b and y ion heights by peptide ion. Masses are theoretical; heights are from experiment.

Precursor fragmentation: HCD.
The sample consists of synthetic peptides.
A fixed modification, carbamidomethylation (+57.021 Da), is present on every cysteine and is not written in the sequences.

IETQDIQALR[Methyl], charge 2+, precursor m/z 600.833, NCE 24
- 189.135/9 = y1
- 243.134/69 = b2
- 302.219/8 = y2
- 344.182/15 = b3
- 373.256/18 = y3
- 429.246/6 = y7++
- 472.240/3 = b4
- 479.769/85 = y8++
- 501.314/40 = y4
- 544.291/9 = y9++
- 587.267/11 = b5
- 614.398/23 = y5
- 700.351/5 = b6
- 729.425/63 = y6
- 828.410/2 = b7
- 857.484/30 = y7
- 899.447/3 = b8
- 958.532/100 = y8
- 1012.531/1 = b9
- 1087.574/12 = y9

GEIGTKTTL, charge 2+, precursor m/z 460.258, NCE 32
- 132.102/21 = y1
- 187.071/77 = b2
- 233.150/8 = y2
- 300.155/4 = b3
- 334.197/4 = y3
- 344.187/2 = b7++
- 357.177/2 = b4
- 367.226/4 = y7++
- 458.225/2 = b5
- 462.292/23 = y4
- 563.340/18 = y5
- 586.320/1 = b6
- 620.361/100 = y6
- 687.367/5 = b7
- 733.445/28 = y7
- 788.415/3 = b8

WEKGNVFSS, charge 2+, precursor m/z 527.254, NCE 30
- 106.050/23 = y1
- 193.082/100 = y2
- 316.129/15 = b2
- 340.150/9 = y3
- 357.682/9 = b6++
- 431.216/6 = b7++
- 444.224/5 = b3
- 474.732/8 = b8++
- 615.289/14 = b5
- 714.357/78 = b6
- 738.378/22 = y7
- 861.425/38 = b7
- 867.421/11 = y8

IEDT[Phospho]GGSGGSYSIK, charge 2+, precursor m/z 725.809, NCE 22
- 147.113/43 = y1
- 243.134/86 = b2
- 260.197/15 = y2
- 347.229/35 = y3
- 358.161/42 = b3
- 510.292/14 = y4
- 539.175/17 = b4
- 596.196/10 = b5
- 597.324/9 = y5
- 604.745/29 = y12++
- 653.218/15 = b6
- 654.346/21 = y6
- 669.266/56 = y13++
- 711.367/88 = y7
- 740.250/13 = b7
- 798.399/59 = y8
- 855.421/52 = y9
- 912.442/73 = y10
- 1093.456/21 = y11
- 1104.388/15 = b11
- 1208.483/100 = y12
- 1304.504/15 = b13

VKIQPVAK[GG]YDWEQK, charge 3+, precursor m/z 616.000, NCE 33
- 147.113/36 = y1
- 228.171/43 = b2
- 275.171/31 = y2
- 341.255/18 = b3
- 404.214/14 = y3
- 469.313/32 = b4
- 555.764/13 = y7++
- 566.366/10 = b5
- 590.293/57 = y4
- 591.283/26 = y8++
- 665.434/11 = b6
- 689.344/54 = y10++
- 705.320/54 = y5
- 736.472/13 = b7
- 868.384/100 = y6
- 1110.521/21 = y7
- 1181.559/33 = y8
- 1377.680/38 = y10

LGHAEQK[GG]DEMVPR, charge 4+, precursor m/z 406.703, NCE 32
- 136.589/4 = y2++
- 175.119/30 = y1
- 186.124/1 = y3++
- 254.629/1 = b5++
- 272.172/100 = y2
- 308.172/11 = b3
- 318.659/1 = b6++
- 371.240/24 = y3
- 379.209/6 = b4
- 439.728/1 = b7++
- 497.241/2 = b8++
- 502.281/20 = y4
- 504.240/2 = y12+++
- 508.251/9 = b5
- 561.762/3 = b9++
- 631.323/8 = y5
- 636.310/10 = b6
- 746.350/8 = y6
- 878.448/2 = b7
- 993.475/1 = b8

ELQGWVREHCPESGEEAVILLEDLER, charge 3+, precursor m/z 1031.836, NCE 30
- 175.119/24 = y1
- 243.134/8 = b2
- 304.162/4 = y2
- 371.193/5 = b3
- 417.246/34 = y3
- 428.214/5 = b4
- 532.273/20 = y4
- 568.286/17 = b9++
- 614.293/4 = b5
- 648.301/35 = b10++
- 661.315/30 = y5
- 696.828/4 = b11++
- 713.362/4 = b6
- 761.349/25 = b12++
- 774.399/63 = y6
- 804.865/10 = b13++
- 833.376/9 = b14++
- 869.463/6 = b7
- 887.483/84 = y7
- 897.897/29 = b15++
- 899.957/19 = y16++
- 962.418/45 = b16++
- 979.972/10 = y17++
- 997.937/68 = b17++
- 1000.567/100 = y8
- 1047.471/47 = b18++
- 1099.636/46 = y9
- 1104.013/24 = b19++
- 1135.564/36 = b9
- 1160.555/10 = b20++
- 1170.673/35 = y10
- 1191.074/9 = y20++
- 1217.097/1 = b21++
- 1240.608/10 = y21++
- 1295.595/31 = b10
- 1299.715/26 = y11
- 1333.648/6 = y22++
- 1362.158/17 = y23++
- 1426.188/4 = y24++
- 1428.758/8 = y12
- 1485.780/15 = y13
- 1572.812/12 = y14
- 1798.907/9 = y16

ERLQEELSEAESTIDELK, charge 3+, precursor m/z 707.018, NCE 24
- 147.113/13 = y1
- 260.197/11 = y2
- 286.151/3 = b2
- 389.239/6 = y3
- 393.193/14 = b6++
- 403.219/4 = y7++
- 449.735/25 = b7++
- 467.740/3 = y8++
- 493.251/26 = b8++
- 503.259/9 = y9++
- 504.266/29 = y4
- 527.294/8 = b4
- 557.772/37 = b9++
- 567.780/3 = y10++
- 593.291/56 = b10++
- 611.296/10 = y11++
- 617.350/32 = y5
- 656.336/12 = b5
- 657.812/32 = b11++
- 667.838/3 = y12++
- 718.398/36 = y6
- 785.379/42 = b6
- 805.430/100 = y7
- 865.908/1 = b15++
- 898.463/57 = b7
- 917.452/4 = y16++
- 930.429/7 = b16++
- 934.473/72 = y8
- 985.495/21 = b8
- 986.971/2 = b17++
- 1005.510/64 = y9
- 1114.537/29 = b9
- 1134.552/18 = y10
- 1185.575/13 = b10
- 1221.584/21 = y11
- 1314.617/5 = b11
- 1334.669/1 = y12